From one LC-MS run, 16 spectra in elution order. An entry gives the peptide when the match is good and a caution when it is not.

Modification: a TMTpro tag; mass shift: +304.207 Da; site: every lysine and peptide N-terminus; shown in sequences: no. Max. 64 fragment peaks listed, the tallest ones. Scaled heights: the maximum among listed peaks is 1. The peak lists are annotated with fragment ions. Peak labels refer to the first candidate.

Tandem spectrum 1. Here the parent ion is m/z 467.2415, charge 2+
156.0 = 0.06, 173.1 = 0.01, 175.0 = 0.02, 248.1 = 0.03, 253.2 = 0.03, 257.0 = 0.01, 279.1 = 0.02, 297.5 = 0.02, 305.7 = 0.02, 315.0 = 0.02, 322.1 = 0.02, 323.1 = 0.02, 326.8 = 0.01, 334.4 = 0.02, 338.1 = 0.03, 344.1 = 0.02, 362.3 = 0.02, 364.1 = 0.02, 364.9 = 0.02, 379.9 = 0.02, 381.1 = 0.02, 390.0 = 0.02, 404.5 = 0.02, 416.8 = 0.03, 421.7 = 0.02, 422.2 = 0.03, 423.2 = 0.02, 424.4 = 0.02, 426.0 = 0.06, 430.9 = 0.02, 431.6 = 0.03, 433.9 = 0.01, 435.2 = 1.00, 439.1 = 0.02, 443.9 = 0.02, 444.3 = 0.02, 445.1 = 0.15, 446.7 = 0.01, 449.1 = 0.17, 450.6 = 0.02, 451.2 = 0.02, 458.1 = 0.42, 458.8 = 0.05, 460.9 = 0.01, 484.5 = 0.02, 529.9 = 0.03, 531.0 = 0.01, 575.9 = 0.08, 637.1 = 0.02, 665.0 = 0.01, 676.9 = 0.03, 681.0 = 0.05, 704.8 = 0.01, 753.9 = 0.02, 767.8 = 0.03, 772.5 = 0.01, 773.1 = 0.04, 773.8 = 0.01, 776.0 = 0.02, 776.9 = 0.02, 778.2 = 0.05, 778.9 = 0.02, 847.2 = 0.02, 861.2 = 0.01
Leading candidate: not identified

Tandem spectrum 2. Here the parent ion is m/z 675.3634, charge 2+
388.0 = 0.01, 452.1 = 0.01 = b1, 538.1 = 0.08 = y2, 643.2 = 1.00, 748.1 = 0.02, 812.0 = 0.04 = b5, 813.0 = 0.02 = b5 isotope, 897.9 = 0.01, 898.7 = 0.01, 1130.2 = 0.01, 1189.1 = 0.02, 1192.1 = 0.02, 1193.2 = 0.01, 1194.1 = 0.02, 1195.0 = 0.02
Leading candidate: M[Oxidation]SGTDSK
Conf.: uncertain
Close rivals: n/a

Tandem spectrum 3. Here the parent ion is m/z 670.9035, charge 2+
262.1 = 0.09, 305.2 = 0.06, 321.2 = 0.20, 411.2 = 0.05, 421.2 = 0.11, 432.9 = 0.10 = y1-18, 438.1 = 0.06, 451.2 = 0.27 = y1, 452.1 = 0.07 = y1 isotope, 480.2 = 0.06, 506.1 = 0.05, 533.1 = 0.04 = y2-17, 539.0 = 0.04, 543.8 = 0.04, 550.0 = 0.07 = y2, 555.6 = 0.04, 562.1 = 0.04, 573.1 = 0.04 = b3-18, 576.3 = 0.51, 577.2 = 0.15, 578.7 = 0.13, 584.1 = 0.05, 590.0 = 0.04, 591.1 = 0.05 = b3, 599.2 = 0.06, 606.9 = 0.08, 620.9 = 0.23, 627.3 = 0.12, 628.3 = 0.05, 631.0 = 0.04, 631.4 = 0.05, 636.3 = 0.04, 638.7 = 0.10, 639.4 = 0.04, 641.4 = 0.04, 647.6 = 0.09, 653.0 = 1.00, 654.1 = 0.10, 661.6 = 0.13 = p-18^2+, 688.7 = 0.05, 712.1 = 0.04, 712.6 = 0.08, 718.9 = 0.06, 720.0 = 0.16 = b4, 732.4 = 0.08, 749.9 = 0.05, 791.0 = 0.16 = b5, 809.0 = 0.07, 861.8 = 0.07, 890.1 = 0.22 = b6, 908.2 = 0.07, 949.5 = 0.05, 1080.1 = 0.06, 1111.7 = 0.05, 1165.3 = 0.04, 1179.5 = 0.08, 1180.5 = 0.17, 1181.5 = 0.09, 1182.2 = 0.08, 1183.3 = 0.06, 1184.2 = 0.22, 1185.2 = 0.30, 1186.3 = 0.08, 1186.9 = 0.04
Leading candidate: SAQEAVK
Conf.: uncertain
Close rivals: n/a

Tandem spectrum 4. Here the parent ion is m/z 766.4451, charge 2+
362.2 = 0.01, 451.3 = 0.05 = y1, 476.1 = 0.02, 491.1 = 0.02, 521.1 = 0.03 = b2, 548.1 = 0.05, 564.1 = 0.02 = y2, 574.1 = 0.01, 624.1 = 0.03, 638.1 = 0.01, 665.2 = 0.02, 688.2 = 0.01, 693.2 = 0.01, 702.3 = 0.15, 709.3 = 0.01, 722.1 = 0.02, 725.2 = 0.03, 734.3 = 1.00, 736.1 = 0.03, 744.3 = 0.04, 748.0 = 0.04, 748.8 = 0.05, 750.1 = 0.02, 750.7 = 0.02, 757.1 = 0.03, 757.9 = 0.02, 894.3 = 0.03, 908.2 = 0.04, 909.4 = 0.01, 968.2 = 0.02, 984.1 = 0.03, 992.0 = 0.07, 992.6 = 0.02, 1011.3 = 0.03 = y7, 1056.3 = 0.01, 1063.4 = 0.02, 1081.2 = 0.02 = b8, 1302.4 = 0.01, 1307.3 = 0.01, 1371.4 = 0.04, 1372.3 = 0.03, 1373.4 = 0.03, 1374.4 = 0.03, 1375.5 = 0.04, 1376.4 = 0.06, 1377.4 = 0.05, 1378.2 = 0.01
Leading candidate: TDTSSATIK
Conf.: favoured
Close rivals: n/a

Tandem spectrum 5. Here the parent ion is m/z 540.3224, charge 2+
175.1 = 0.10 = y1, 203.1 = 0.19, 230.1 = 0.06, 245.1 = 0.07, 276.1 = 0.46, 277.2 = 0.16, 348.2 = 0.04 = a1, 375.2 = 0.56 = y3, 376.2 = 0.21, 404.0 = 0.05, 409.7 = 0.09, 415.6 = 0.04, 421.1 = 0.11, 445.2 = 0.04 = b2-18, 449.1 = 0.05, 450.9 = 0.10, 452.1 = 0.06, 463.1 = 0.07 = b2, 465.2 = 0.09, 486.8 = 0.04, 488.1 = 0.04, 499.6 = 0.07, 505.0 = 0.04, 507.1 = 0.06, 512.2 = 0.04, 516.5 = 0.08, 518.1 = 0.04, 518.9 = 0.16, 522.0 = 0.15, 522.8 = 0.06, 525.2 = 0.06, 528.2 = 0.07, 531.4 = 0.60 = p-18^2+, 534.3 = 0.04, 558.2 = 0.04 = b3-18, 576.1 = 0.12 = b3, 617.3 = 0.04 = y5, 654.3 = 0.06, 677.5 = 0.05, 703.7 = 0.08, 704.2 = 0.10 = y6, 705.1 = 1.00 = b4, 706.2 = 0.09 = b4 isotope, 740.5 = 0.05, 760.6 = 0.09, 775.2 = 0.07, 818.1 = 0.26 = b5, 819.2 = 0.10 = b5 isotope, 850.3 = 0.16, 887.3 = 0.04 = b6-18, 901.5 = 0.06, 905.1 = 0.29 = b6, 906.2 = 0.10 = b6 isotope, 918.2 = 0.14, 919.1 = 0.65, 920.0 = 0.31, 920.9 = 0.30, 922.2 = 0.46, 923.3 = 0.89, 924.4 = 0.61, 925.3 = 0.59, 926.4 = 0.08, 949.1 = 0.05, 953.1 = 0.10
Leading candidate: ASIELSR
Conf.: favoured
Close rivals: n/a

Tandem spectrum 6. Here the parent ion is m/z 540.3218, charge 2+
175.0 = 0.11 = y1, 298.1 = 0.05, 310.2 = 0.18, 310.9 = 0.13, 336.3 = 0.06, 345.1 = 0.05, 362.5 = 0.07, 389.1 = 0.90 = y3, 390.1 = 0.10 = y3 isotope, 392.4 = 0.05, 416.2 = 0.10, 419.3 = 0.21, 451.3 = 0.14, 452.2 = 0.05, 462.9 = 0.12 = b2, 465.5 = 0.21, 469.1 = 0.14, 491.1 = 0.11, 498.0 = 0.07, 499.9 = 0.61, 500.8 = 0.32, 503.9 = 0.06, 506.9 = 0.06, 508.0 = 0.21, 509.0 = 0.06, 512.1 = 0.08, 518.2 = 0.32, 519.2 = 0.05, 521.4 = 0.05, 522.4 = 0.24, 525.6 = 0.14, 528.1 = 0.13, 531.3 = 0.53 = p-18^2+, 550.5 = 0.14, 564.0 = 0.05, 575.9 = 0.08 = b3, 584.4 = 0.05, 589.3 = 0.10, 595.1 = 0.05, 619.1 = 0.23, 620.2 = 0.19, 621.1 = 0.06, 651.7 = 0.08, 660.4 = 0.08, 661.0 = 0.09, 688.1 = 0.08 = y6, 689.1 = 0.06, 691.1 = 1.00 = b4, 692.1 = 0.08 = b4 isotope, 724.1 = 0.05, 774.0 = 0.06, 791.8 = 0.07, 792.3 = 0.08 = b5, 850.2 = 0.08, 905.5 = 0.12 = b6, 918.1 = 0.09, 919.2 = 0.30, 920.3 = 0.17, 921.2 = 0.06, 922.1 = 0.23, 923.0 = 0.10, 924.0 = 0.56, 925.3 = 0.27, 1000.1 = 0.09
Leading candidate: SALDTLR
Conf.: uncertain
Close rivals: n/a

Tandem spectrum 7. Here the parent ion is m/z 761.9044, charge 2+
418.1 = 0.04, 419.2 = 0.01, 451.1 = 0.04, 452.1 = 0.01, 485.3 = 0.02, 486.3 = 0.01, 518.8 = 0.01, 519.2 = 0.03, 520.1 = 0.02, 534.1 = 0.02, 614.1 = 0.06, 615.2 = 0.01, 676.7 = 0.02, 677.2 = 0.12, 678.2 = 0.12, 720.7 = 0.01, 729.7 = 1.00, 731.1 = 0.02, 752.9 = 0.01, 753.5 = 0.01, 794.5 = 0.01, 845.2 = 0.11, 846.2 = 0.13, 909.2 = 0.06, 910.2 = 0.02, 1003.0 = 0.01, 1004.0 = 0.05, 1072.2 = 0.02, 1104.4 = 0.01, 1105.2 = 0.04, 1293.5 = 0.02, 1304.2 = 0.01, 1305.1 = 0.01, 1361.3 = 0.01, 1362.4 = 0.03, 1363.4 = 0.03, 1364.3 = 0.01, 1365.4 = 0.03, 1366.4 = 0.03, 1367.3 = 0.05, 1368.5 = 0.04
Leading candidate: none found

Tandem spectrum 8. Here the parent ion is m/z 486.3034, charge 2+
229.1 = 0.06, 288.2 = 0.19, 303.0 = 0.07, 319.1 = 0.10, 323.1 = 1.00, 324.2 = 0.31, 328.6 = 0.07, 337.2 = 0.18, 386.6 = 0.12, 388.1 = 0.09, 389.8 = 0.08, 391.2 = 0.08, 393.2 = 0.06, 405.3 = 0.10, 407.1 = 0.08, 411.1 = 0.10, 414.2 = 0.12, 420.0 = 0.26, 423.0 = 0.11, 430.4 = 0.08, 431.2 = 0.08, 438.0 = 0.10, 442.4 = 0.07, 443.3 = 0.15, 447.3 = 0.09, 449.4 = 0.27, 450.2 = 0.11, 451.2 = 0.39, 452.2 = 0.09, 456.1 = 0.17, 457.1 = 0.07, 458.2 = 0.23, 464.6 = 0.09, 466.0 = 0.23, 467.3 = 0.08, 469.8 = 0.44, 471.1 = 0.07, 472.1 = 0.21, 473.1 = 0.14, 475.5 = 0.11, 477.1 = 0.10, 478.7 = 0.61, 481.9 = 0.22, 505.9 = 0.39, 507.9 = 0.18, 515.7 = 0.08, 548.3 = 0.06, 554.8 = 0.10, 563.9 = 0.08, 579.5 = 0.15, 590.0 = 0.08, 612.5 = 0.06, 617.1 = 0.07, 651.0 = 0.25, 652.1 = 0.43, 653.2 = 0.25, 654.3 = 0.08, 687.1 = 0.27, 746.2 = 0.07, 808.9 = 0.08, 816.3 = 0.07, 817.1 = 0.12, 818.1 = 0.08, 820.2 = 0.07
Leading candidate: unassigned

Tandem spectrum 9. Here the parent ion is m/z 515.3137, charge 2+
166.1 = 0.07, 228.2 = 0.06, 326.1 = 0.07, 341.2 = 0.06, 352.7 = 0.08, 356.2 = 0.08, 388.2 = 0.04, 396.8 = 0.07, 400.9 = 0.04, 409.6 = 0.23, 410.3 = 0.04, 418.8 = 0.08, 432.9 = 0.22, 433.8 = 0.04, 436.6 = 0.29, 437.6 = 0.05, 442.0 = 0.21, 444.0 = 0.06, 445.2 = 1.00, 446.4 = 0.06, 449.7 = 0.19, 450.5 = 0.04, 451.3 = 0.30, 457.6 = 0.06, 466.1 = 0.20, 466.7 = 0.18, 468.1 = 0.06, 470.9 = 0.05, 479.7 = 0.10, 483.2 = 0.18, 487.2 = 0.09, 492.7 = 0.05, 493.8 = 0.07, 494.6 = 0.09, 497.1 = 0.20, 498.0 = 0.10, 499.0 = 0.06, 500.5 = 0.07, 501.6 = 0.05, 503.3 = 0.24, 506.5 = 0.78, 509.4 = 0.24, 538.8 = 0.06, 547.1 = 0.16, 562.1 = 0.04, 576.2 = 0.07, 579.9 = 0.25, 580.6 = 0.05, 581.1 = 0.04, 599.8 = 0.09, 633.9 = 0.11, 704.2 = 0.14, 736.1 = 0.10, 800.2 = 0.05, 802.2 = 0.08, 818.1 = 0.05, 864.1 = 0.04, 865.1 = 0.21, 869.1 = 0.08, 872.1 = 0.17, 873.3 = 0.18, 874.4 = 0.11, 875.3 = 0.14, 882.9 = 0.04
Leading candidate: unknown

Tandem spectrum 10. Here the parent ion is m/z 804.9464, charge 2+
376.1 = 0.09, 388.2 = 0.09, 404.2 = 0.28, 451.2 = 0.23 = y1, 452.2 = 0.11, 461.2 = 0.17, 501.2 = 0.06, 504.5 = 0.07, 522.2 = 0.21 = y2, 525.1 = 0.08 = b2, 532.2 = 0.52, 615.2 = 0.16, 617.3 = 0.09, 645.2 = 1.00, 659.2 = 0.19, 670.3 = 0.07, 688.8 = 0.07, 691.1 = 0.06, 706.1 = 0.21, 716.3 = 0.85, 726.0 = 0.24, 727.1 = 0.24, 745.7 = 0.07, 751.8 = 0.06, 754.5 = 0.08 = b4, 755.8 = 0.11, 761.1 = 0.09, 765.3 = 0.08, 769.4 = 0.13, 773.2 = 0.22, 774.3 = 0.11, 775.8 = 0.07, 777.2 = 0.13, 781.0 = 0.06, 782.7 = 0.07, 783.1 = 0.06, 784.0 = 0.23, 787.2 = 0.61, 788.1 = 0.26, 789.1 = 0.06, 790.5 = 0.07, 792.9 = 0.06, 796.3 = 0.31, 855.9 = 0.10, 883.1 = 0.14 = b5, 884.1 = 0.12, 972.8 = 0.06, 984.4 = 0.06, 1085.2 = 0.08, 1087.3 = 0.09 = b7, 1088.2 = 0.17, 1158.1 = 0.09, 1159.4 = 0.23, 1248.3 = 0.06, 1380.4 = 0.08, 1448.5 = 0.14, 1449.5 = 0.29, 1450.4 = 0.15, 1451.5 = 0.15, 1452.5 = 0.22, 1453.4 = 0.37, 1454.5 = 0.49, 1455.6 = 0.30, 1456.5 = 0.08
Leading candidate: GYTQEGFAK
Conf.: uncertain
Close rivals: n/a

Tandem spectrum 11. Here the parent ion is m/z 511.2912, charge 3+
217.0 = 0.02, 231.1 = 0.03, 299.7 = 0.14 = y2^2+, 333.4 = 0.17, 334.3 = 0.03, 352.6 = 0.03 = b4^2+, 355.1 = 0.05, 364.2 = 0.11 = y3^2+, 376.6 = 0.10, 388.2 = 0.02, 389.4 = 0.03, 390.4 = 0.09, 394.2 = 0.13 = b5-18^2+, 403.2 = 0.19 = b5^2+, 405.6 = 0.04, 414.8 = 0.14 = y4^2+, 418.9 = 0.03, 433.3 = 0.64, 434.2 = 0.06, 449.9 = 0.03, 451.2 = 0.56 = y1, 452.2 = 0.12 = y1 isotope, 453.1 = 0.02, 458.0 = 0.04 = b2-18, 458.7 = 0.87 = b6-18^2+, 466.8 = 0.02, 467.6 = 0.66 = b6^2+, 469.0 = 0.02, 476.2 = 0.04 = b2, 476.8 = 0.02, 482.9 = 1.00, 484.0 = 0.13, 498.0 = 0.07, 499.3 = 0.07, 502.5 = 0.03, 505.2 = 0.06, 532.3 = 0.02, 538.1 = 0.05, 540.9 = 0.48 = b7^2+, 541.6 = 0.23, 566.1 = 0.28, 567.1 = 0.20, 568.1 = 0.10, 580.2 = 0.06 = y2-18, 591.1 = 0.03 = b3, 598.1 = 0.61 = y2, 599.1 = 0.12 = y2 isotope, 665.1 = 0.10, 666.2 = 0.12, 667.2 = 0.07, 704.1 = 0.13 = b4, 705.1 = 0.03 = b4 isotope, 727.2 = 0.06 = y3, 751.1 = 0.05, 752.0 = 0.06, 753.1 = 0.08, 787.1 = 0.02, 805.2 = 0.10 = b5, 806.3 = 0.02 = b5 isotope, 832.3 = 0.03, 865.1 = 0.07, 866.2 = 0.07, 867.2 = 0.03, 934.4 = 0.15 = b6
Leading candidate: NGDITEFK
Conf.: probable
Close rivals: n/a
Organism: Bacillus phage
Order not fixed by the main ion series: N1-G2

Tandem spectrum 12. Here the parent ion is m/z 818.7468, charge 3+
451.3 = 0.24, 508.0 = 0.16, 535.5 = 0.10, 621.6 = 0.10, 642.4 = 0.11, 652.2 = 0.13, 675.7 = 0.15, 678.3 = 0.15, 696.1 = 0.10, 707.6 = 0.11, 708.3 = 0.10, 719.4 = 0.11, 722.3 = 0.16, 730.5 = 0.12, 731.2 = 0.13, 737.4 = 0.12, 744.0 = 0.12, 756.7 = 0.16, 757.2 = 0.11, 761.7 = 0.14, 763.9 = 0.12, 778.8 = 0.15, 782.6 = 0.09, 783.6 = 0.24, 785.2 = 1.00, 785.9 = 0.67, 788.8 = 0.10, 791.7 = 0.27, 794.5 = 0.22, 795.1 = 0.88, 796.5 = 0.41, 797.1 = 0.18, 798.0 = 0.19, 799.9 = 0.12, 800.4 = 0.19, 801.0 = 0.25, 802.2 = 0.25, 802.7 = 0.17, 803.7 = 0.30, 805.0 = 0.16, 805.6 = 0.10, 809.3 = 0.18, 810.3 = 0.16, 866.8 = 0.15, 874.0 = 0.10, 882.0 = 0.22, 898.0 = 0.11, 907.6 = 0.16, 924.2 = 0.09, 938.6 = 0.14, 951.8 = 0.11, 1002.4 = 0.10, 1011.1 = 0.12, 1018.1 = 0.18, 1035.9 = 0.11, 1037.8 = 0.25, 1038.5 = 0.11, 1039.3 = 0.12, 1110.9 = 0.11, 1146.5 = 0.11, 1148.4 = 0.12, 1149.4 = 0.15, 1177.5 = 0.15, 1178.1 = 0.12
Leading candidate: unassigned

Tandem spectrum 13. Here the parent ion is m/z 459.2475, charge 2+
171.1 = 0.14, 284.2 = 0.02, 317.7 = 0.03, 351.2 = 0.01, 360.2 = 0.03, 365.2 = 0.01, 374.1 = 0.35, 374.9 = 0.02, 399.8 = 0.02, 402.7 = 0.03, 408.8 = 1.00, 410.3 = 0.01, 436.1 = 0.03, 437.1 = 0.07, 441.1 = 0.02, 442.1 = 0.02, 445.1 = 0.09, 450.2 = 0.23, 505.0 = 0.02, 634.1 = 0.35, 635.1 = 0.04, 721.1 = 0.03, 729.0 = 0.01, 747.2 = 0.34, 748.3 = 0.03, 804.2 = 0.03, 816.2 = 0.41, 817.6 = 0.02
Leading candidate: not identified

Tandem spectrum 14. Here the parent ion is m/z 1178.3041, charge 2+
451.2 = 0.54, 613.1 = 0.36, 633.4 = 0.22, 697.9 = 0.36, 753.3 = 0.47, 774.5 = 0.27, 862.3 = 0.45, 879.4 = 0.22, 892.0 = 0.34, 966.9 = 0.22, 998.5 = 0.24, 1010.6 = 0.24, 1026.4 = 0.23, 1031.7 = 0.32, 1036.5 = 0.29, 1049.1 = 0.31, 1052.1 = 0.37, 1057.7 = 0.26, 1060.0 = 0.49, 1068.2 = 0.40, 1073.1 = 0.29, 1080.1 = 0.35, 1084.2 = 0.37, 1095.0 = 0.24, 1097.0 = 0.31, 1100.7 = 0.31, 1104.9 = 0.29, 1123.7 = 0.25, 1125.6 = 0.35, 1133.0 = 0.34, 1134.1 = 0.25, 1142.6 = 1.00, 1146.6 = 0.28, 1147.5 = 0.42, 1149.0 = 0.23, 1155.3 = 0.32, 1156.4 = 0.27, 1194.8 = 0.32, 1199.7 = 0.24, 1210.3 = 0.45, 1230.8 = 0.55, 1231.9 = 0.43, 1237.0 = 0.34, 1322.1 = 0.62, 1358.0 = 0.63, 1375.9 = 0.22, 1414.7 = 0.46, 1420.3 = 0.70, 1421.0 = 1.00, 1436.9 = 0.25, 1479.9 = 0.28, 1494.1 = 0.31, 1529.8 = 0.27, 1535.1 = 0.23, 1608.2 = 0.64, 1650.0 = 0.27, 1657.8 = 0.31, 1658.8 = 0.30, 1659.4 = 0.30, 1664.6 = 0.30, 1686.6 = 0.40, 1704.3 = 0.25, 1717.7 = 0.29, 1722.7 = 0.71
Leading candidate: no confident match

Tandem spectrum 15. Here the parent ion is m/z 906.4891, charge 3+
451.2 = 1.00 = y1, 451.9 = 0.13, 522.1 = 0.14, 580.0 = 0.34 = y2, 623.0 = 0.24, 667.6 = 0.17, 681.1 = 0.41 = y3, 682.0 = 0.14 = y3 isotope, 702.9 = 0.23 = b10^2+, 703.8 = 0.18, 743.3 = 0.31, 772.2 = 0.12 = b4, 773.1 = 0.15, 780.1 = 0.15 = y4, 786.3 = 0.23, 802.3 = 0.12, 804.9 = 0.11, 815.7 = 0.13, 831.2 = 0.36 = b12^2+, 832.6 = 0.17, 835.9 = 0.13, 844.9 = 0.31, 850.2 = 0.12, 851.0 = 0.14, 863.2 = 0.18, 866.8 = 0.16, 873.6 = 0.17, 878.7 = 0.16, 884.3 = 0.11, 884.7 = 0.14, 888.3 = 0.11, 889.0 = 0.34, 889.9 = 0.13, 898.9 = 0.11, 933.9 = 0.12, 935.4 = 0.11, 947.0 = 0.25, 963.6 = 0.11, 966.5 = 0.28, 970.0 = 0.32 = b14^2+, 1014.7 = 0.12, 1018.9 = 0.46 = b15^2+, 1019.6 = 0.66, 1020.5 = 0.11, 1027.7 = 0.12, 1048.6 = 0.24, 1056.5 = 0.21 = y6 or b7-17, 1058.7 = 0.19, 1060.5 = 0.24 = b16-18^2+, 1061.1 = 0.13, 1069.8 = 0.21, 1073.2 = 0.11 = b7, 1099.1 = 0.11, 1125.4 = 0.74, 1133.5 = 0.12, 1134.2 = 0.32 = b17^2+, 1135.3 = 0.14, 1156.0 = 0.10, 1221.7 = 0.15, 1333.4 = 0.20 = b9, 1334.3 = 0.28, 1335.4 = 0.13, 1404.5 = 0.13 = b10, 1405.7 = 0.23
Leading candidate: QILISDVM[Oxidation]IAQEM[Oxidation]EVTEK
Conf.: probable
Close rivals: n/a
Order not fixed by the main ion series: Q1-I4, S5-V7, M8-I9, Q11-E12, M13-E14

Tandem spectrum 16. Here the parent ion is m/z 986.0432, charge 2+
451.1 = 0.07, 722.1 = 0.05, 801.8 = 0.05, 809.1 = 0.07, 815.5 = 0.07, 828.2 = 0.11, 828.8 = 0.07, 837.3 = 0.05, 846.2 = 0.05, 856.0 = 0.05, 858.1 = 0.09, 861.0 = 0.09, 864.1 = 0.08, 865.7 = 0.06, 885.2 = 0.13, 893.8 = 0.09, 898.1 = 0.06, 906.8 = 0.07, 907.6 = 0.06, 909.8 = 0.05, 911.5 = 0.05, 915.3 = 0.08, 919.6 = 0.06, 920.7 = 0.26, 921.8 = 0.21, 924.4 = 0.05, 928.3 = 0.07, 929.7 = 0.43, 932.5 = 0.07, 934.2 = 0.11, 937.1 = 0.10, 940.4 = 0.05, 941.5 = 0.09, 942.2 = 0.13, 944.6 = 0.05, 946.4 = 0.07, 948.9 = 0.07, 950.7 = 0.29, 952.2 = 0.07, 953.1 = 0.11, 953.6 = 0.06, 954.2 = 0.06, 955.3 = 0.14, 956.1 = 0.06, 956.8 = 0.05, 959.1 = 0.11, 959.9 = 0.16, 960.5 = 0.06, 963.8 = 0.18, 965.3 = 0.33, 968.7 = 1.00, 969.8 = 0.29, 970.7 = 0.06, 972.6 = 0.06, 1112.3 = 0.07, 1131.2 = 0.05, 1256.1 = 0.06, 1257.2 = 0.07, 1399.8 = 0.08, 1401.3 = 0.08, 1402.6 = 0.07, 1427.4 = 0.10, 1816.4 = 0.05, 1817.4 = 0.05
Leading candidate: no reliable match

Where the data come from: The material is from Bacillus phage SPO1. The study asks which proteins in Bacillus phage SPO1-infected cell lysate bind the bacterial immune signal 3′3′-cGAMP, as part of discovering the anti-CBASS protein Acb4. Lysates were incubated with buffer, 3′3′-cGAMP or 3′3′-cGG, heated across a temperature gradient, and the soluble proteins were compared by TMT-multiplexed proteome integral solubility alteration (PISA) proteomics. Sample conditions: material: phage-infected cell lysate; extract: soluble protein after heat treatment (PISA); multiplexed conditions: buffer control, 3′3′-cGAMP 200 µM, 3′3′-cGG 200 µM; heat gradient 48–58 °C. The proteins were cleaved with trypsin. How were the spectra acquired? On Orbitrap Eclipse, using CID. MS2 resolution: low (0.5 m/z tolerance).